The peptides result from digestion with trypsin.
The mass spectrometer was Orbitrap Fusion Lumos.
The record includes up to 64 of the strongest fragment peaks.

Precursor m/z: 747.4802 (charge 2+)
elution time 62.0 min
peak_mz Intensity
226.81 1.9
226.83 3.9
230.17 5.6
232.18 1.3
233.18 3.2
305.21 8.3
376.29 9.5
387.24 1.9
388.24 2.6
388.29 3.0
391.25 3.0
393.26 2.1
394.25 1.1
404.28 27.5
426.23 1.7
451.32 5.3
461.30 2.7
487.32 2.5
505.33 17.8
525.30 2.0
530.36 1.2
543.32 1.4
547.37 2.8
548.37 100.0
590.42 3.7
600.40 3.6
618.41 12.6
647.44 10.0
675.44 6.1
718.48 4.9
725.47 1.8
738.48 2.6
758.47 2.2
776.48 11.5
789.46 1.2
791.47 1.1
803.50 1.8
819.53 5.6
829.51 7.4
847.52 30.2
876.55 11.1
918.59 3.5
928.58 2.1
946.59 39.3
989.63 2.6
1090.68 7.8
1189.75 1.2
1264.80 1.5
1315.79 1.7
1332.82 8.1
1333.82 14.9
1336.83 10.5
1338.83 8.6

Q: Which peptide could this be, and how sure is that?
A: [TMTpro]-VTIGTAVPK[TMTpro], firm, 99%

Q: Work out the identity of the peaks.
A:
mz,ion
548.37,y(2)
946.59,b(7)
847.52,b(6)
404.28,b(1)
505.33,b(2)
618.41,b(3)
776.48,b(5)
876.55,y(6)
647.44,y(3)
376.29,a(1)
305.21,intact tag
1090.68,y(8)
829.51,b(6)-H2O
675.44,b(4)
819.53,y(5)
451.32,y(1)
718.48,y(4)
590.42,a(3)
600.40,b(3)-H2O
918.59,a(7)
738.48,precursor-H2O^2+
989.63,y(7)
487.32,b(2)-H2O
758.47,b(5)-H2O
928.58,b(7)-H2O
530.36,y(2)-H2O

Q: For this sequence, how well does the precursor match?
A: We calculate m/z 747.4810, so the error is -1.0 ppm.

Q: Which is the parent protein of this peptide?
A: Cell shape-determining protein MreB (mreB, Q6MMA0), residues 221 to 229.

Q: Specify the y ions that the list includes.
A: y1, y2, y3, y4, y5, y6, y7 and y8.